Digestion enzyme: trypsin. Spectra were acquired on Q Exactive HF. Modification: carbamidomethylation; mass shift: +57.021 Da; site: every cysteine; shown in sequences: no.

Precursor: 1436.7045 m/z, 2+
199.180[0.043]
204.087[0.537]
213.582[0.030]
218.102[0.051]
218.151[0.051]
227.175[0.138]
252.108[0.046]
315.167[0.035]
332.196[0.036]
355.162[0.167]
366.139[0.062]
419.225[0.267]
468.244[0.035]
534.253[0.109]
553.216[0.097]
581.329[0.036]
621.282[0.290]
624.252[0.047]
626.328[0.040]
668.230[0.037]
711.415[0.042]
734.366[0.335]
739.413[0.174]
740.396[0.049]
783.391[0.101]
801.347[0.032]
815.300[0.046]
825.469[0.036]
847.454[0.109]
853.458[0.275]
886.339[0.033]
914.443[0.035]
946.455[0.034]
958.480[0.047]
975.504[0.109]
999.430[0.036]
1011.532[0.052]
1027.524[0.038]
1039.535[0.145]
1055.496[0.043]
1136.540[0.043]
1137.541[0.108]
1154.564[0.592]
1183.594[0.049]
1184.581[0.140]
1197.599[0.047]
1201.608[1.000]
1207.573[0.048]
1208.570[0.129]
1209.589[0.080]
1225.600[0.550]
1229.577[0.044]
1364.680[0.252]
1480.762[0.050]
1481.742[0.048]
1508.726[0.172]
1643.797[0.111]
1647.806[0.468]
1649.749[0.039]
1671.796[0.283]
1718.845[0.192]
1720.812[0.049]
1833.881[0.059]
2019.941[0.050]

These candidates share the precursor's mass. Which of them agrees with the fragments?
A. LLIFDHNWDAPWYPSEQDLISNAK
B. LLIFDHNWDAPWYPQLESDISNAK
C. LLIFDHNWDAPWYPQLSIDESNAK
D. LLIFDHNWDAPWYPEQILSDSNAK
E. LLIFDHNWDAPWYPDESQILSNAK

Best fit: D

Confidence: 0.99
Assignments: 199.180 = a(2), 218.151 = y(2), 227.175 = b(2), 252.108 = internal HN, 315.167 = y(3)-NH3, 332.196 = y(3), 355.162 = internal PEQ, 419.225 = y(4), 468.244 = internal PEQI, 534.253 = y(5), 553.216 = internal DHNW, 581.329 = internal PEQIL, 621.282 = y(6), 711.415 = a(6), 734.366 = y(7), 739.413 = b(6), 847.454 = y(8), 853.458 = b(7), 958.480 = y(9)-NH3, 975.504 = y(9), 1039.535 = b(8), 1136.540 = b(9)-H2O, 1137.541 = b(9)-NH3, 1154.564 = b(9), 1183.594 = y(11)-H2O, 1184.581 = y(11)-NH3, 1197.599 = a(10), 1201.608 = y(11), 1207.573 = b(10)-H2O, 1208.570 = b(10)-NH3, 1225.600 = b(10), 1364.680 = y(12), 1508.726 = b(12), 1643.797 = a(13), 1647.806 = y(14), 1671.796 = b(13), 1718.845 = y(15), 1833.881 = y(16), 2019.941 = y(17)